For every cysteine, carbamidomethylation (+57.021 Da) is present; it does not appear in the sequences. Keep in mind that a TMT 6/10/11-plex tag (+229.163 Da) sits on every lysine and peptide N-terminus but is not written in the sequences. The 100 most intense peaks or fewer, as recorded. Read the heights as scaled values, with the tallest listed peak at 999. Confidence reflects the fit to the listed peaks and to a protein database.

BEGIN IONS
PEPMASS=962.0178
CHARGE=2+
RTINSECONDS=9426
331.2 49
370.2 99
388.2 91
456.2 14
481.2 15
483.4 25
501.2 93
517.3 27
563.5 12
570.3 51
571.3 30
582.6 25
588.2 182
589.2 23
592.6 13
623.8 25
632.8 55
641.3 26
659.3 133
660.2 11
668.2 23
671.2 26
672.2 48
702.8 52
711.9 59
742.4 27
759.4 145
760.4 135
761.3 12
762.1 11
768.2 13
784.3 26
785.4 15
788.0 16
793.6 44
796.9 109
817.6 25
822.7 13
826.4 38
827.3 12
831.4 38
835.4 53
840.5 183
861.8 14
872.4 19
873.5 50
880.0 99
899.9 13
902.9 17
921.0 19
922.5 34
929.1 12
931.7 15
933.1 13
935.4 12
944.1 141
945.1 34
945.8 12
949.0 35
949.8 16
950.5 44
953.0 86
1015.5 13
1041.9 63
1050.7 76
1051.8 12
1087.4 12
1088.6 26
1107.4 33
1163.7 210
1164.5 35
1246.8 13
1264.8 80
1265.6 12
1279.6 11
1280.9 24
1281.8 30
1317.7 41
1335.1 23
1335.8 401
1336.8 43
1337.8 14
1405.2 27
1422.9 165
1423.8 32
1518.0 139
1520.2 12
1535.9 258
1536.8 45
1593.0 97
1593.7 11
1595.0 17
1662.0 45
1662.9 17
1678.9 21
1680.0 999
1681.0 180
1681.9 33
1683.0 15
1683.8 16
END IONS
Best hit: ILDTYSQITASLGSPQ
Conf.: 0.99
Formula: C82[13C]4H140N19[15N]O29
Theoretical neutral mass: 1922.0200 Da
Mass error: +0.6 ppm
Intensity explained: 65%
Bonds covered: 10 of 15
Organism: Paratrimastix pyriformis
Neutral mass: 1922.021 Da
Peak annotations: y3 at 331.2, y4-H2O at 370.2, y4 at 388.2, y5-H2O at 483.4, y5 at 501.2, y6-H2O at 570.3, y6 at 588.2, y6 13C at 589.2, y7-H2O at 641.3, y7 at 659.3, y7 13C at 660.2, y8-H2O at 742.4, b5-H2O at 817.6, b5 at 835.4, y9 at 873.5, b6 at 922.5, parent-H2O(2+) at 953.0, b7 at 1050.7, b7 13C at 1051.8, y11 at 1088.6, b8 at 1163.7, b8 13C at 1164.5, b9 at 1264.8, b10-H2O at 1317.7, b10 at 1335.8, b10 13C at 1336.8, b11 at 1422.9, b11 13C at 1423.8, b12-H2O at 1518.0, b12 at 1535.9, b12 13C at 1536.8, b13 at 1593.0, b14-H2O at 1662.0, b14 at 1680.0, b14 13C at 1681.0

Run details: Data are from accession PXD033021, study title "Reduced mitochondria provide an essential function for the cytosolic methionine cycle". Taxon: Paratrimastix pyriformis. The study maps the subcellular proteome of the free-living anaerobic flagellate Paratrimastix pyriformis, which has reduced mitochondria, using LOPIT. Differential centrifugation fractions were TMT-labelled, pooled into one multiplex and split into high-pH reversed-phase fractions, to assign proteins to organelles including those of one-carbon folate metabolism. Digestion was done with trypsin. For these measurements the instrument was Orbitrap Fusion and fragmentation was done by CID. MS2 resolution: low (0.5 m/z tolerance).